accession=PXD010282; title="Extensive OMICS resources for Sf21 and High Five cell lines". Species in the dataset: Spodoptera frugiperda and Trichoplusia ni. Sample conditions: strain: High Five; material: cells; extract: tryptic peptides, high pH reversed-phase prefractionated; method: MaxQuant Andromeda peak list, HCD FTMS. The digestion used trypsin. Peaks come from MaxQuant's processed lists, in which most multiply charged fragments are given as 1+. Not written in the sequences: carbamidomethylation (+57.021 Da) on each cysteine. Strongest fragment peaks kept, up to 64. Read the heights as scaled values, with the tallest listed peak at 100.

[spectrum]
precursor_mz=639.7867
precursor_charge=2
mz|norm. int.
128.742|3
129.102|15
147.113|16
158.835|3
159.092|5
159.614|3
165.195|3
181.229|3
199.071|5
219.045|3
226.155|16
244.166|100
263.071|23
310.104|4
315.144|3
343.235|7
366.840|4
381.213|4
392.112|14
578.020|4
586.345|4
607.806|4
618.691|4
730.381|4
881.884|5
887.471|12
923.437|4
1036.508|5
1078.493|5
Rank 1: M[+15.9949]DEETAGWVPK
Match confidence: near certain, 99%
Competing matches: nothing close
PTMs: oxidation on M1; Molecular formula: C55H83N13O20S; Precursor error: -0.7 ppm; Intensity explained: 77%; Bonds covered: 6 of 10; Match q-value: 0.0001; Species: Trichoplusia ni; Neutral mass: 1277.559 Da
Peak annotations:
* 129.102 = y1-18
* 147.113 = y1
* 159.092 = immonium W
* 199.071 = b2-64
* 226.155 = y2-18
* 244.166 = y2
* 263.071 = b2
* 315.144 = int(AGW)
* 343.235 = y3
* 392.112 = b3
* 586.345 = y5
* 887.471 = y8